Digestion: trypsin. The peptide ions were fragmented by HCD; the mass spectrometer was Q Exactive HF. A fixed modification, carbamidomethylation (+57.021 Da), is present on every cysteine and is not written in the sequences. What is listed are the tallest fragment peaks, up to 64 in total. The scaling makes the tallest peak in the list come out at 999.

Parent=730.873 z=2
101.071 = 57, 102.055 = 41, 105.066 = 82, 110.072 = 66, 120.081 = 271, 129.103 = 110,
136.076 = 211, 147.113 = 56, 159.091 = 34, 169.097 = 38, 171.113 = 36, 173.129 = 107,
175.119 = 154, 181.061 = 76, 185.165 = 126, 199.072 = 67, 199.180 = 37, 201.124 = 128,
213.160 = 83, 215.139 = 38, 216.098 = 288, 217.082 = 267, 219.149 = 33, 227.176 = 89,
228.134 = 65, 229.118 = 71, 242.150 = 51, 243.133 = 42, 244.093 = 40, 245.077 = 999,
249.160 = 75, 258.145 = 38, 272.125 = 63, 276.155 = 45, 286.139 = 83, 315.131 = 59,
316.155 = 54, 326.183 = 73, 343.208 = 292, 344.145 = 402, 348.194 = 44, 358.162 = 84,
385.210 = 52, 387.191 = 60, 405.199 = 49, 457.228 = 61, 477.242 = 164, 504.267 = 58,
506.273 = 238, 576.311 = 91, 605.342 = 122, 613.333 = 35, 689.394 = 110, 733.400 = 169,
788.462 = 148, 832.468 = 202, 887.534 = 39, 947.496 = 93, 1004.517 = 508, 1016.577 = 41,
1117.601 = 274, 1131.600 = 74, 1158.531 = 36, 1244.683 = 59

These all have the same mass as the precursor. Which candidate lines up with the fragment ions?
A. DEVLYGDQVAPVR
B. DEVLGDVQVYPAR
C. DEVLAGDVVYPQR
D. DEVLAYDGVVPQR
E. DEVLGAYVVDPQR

Chosen: B (DEVLGDVQVYPAR). Compare the matched b and y ions: 6 for A, 12 for B, 6 for C, 6 for D and 7 for E.

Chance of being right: 99%
Matched peaks:
y(1): 175.119
y(3): 343.208
y(4): 506.273
y(5): 605.342
y(6): 733.400
y(7): 832.468
y(8): 947.496
y(9): 1004.517
y(10): 1117.601
b(2): 245.077
b(3): 344.145
b(4): 457.228
y(3)-NH3: 326.183
a(2): 217.082
internal-PA: 169.097
internal-LG: 171.113
internal-VL-CO: 185.165
internal-EV-CO: 201.124
internal-VL: 213.160
internal-VQ: 228.134
internal-EV: 229.118
internal-GDV: 272.125
internal-LGD: 286.139
internal-VLGD: 385.210
Imm-Q: 101.071
Imm-E: 102.055
Imm-Y: 136.076